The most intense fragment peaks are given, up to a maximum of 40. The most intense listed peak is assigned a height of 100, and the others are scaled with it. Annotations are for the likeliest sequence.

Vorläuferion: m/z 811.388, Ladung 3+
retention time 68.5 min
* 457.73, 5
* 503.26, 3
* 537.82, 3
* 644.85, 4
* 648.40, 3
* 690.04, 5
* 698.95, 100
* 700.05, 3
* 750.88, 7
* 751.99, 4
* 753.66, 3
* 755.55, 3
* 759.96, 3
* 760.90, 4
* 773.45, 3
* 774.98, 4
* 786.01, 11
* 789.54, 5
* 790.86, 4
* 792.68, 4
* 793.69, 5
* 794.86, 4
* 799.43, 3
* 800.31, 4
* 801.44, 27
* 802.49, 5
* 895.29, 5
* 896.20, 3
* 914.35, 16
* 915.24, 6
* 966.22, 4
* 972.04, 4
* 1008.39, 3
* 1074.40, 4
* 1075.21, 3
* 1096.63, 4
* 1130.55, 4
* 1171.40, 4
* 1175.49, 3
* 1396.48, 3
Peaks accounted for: -
Candidate: unassigned

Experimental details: Peptides were produced with trypsin as the protease. Fragment ions were generated by CID. Fragment m/z values are accurate only to about 0.5.